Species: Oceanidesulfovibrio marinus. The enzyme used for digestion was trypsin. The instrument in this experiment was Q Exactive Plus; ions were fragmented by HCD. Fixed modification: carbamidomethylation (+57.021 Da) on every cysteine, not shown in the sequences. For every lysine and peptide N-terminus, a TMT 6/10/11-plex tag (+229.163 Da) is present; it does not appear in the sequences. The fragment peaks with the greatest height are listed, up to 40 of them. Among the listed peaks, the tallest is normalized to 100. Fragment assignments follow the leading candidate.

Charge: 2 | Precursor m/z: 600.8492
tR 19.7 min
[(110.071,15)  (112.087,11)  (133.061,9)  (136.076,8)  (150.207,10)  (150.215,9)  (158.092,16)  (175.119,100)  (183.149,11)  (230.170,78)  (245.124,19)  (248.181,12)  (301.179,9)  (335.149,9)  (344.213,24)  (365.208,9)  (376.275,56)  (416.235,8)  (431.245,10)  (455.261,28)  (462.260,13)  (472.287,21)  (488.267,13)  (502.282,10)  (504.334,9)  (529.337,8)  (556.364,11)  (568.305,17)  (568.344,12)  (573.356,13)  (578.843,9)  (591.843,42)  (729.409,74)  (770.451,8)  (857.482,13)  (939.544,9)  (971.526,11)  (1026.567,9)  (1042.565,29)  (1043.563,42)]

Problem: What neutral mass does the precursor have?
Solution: Using (m/z − 1.00728) × 2, the mass is 1199.684 Da.

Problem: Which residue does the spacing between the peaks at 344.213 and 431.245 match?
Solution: The two peaks differ by 87.032; this matches serine (S), residue mass 87.032.

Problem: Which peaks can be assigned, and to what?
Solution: R-NH3 immonium (112.087); y1-NH3 (158.092); y1 (175.119); cleaved tag (230.170); y2-NH3 (245.124); b1 (344.213); b2 (431.245); y4-NH3 (455.261); y4 (472.287); b3 (488.267); precursor-H2O^2 (591.843); b5 (729.409); y7 (770.451); y8 (857.482); b7 (939.544); b8 (1026.567)

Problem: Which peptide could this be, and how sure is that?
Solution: NSGLQPLSR
Probability correct: 0.99

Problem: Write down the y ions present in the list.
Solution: y1, y4, y7 and y8.